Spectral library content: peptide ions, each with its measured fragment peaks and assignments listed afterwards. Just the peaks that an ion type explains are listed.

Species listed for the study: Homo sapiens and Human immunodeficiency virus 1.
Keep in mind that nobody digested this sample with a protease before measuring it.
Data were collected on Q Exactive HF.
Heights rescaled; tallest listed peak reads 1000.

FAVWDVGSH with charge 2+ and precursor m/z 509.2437
* 72.081;553 [immonium V]
* 110.071;224 [immonium H]
* 120.081;1000 [immonium F]
* 156.077;415 [y1]
* 191.118;178 [a2]
* 219.113;277 [b2]
* 514.227;66 [y5]
* 700.305;87 [y6]
Confidence: 90%

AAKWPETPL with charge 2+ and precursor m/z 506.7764
* 74.060;98 [immonium T]
* 84.044;47 [immonium E-H2O]
* 84.081;227 [immonium K-NH3]
* 86.096;433 [immonium L/I]
* 102.055;22 [immonium E]
* 115.087;89 [a2]
* 132.102;29 [y1]
* 143.082;53 [b2]
* 159.092;38 [immonium W]
* 229.155;1000 [y2]
* 271.177;48 [b3]
* 328.151;78 [internal-PET]
* 330.203;65 [y3]
* 439.246;22 [b4-H2O]
* 457.256;116 [b4]
* 514.230;24 [internal-WPET]
* 556.299;26 [y5]
* 756.404;23 [a7]
* 766.388;47 [b7-H2O]
* 784.398;54 [b7]
Confidence: 99%

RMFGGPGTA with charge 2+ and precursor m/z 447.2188
* 70.065;885 [immonium P]
* 74.060;436 [immonium T]
* 90.055;152 [y1]
* 120.081;44 [immonium F]
* 127.086;17 [internal-GP-CO]
* 155.081;50 [internal-GP]
* 159.076;19 [internal-GT]
* 173.092;187 [y2-H2O]
* 191.103;189 [y2]
* 212.103;15 [internal-GGP]
* 230.114;62 [y3-H2O]
* 238.119;45 [internal-PGT-H2O]
* 256.129;72 [internal-PGT]
* 260.154;19 [a2]
* 288.149;60 [b2]
* 327.166;174 [y4-H2O]
* 345.177;55 [y4]
* 407.222;37 [a3]
* 435.217;88 [b3]
* 441.209;28 [y6-H2O]
* 492.239;101 [b4]
* 521.265;60 [a5]
* 532.233;22 [b5-NH3]
* 549.260;1000 [b5]
* 646.313;35 [b6]
* 675.339;83 [a7]
* 685.325;58 [b7-H2O]
* 703.334;305 [b7]
* 776.385;36 [a8]
* 786.370;130 [b8-H2O]
* 804.381;171 [b8]
Confidence: 99%

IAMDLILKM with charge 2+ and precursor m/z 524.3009
* 84.081;158 [immonium K-NH3]
* 86.097;1000 [immonium L/I]
* 104.053;48 [immonium M]
* 150.059;28 [y1]
* 157.134;183 [a2]
* 185.129;164 [b2]
* 261.128;30 [y2-NH3]
* 278.154;51 [y2]
* 342.204;25 [internal-DLI]
* 360.159;19 [internal-MDL]
* 391.239;31 [y3]
* 431.198;28 [b4]
* 473.244;23 [internal-MDLI]
* 544.282;22 [b5]
* 657.366;19 [b6]
* 732.433;27 [y6]
* 863.473;85 [y7]
Confidence: 99%

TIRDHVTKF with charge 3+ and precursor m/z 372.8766
* 84.081;222 [immonium K-NH3]
* 86.097;95 [immonium L/I]
* 110.071;96 [immonium H]
* 120.081;1000 [immonium F]
* 166.086;255 [y1]
* 187.144;233 [a2]
* 212.139;56 [internal-TK-H2O]
* 230.150;273 [internal-TK]
* 237.134;26 [internal-HV]
* 294.181;122 [y2]
* 361.701;62 [b6++]
* 371.240;23 [b3]
* 395.229;150 [y3]
* 486.267;131 [b4]
* 494.298;67 [y4]
* 595.331;382 [a5]
* 605.316;194 [b5-H2O]
* 623.326;628 [b5]
* 631.356;56 [y5]
* 694.400;147 [a6]
* 704.384;32 [b6-H2O]
* 722.395;125 [b6]
* 805.432;177 [b7-H2O]
* 823.442;137 [b7]
* 885.454;30 [y7-NH3]
* 902.484;96 [y7]
* 933.526;35 [b8-H2O]
* 951.536;146 [b8]
* 1015.567;67 [y8]
* 1116.615;534 [precursor]
Confidence: 99%

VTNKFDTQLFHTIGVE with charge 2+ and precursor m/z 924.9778
* 148.061;58 [y1]
* 173.129;45 [a2]
* 201.123;66 [b2]
* 239.114;42 [internal-HT]
* 243.145;161 [internal-NK]
* 297.156;73 [b3-H2O]
* 304.150;42 [y3]
* 344.193;53 [internal-TNK]
* 371.229;44 [internal-TIGV]
* 417.234;57 [y4]
* 443.261;91 [b4]
* 518.282;52 [y5]
* 572.319;63 [b5-H2O]
* 590.330;161 [b5]
* 637.329;55 [y6-H2O]
* 655.340;231 [y6]
* 705.357;141 [b6]
* 784.400;49 [y7-H2O]
* 802.415;88 [y7]
* 806.403;40 [b7]
* 915.494;48 [y8]
* 934.463;60 [b8]
* 1047.547;86 [b9]
* 1144.601;129 [y10]
* 1177.596;41 [b10-NH3]
* 1194.616;150 [b10]
* 1241.620;59 [y11-H2O]
* 1259.631;250 [y11]
* 1303.680;70 [a11]
* 1314.657;47 [b11-NH3]
* 1331.676;319 [b11]
* 1388.681;177 [y12-H2O]
* 1406.695;299 [y12]
* 1414.713;400 [b12-H2O]
* 1432.722;403 [b12]
* 1517.813;107 [a13]
* 1527.796;231 [b13-H2O]
* 1534.792;101 [y13]
* 1545.806;164 [b13]
* 1584.813;130 [b14-H2O]
* 1602.829;458 [b14]
* 1648.833;147 [y14]
* 1673.901;190 [a15]
* 1683.880;112 [b15-H2O]
* 1701.902;305 [b15]
* 1749.881;96 [y15]
* 1848.948;1000 [precursor]
Confidence: 99%